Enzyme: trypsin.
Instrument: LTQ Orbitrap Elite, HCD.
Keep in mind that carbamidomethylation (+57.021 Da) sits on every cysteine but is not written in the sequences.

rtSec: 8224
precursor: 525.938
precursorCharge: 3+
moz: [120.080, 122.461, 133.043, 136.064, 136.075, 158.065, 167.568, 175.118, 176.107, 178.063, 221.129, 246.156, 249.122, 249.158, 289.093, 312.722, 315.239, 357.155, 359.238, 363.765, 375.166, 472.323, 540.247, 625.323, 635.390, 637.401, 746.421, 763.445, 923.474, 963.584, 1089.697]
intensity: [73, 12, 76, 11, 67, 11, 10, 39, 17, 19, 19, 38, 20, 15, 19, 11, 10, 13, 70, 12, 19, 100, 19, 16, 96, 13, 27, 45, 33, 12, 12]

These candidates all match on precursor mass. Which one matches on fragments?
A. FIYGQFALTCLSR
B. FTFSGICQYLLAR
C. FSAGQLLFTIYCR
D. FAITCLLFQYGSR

FTFSGICQYLLAR, choice B. Matched b and y fragment ions: 1 for A, 9 for B, 1 for C and 1 for D.

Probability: 99%
Fragment assignments: {"175.118": "y1", "246.156": "y2", "359.238": "y3", "472.323": "y4", "635.390": "y5", "763.445": "y6", "923.474": "y7", "249.122": "b2", "540.247": "b5", "746.421": "y6-NH3", "221.129": "a2", "289.093": "int CQ", "120.080": "F immonium", "133.043": "C(cam) immonium", "136.075": "Y immonium"}